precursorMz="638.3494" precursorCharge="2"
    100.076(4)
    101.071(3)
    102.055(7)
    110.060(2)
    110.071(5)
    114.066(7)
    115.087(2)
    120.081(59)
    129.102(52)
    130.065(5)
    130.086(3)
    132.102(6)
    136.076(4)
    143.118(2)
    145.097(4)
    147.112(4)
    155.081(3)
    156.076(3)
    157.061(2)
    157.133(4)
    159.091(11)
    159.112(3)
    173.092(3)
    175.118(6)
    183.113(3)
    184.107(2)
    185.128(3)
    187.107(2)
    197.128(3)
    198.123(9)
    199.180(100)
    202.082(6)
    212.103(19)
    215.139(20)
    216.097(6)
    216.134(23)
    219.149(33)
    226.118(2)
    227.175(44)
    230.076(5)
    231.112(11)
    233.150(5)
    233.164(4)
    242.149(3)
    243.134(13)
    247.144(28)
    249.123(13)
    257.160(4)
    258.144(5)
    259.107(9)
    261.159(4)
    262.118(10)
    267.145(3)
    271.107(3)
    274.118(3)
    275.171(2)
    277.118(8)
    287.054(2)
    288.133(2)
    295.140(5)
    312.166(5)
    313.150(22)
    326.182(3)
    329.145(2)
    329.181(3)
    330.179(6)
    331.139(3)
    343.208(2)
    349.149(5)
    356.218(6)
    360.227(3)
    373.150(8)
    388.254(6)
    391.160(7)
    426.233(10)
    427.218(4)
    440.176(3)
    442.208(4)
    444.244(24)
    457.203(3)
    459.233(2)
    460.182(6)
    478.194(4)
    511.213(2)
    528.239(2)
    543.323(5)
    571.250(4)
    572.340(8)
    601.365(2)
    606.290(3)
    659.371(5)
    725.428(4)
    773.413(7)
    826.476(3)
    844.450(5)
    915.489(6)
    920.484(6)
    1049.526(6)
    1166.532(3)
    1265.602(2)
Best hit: ILEFNSKPNTL
Est. probability: 99%
Modifications: none; Explained intensity: 46%; Cleavages seen: 8 of 10; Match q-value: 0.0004; Precursor neutral mass: 1274.684 Da; Residues whose order the peaks leave open: P8-N9
Fragment annotation: 102.055 immonium E, 120.081 immonium F, 132.102 y(1)+, 199.180 a(2)+, 215.139 y(2)-H2O+, 227.175 b(2)+, 233.150 y(2)+, 295.140 PNT-H2O internal, 312.166 NSK-H2O internal, 313.150 PNT internal, 329.181 y(3)-H2O+, 330.179 NSK internal, 331.139 FNS-H2O internal, 349.149 FNS internal, 356.218 b(3)+, 373.150 EFN-H2O internal, 391.160 EFN internal, 426.233 y(4)-H2O+, 427.218 y(4)-NH3+, 444.244 y(4)+, 478.194 EFNS internal, 572.340 y(5)+, 659.371 y(6)+, 773.413 y(7)+, 920.484 y(8)+, 1049.526 y(9)+

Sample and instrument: The enzyme used for digestion was trypsin.